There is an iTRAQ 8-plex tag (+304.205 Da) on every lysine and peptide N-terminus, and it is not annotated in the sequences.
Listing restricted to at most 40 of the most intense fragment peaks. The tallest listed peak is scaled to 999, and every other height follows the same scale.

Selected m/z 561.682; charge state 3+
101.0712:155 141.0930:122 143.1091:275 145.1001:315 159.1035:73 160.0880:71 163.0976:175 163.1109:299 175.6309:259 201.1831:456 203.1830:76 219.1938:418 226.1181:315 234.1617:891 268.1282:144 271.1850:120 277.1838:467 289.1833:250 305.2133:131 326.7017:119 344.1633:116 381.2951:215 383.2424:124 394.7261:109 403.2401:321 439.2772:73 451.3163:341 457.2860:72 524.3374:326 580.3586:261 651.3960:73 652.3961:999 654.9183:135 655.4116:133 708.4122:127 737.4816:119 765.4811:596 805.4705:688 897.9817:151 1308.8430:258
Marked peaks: 101.07 imm Q, 305.21 whole tag, 394.73 y4-NH3 2+, 403.24 y4 2+, 451.32 y1, 580.36 y2, 652.40 b3, 737.48 a4, 765.48 b4, 805.47 y4
Call: IFSLLQPEK, 75%; or IFSLLPQEK, 20%
Precursor neutral mass: 1682.024 Da

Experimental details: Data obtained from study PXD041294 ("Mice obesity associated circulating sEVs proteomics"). The peptides come from proteins digested with trypsin. Instrument: Q Exactive.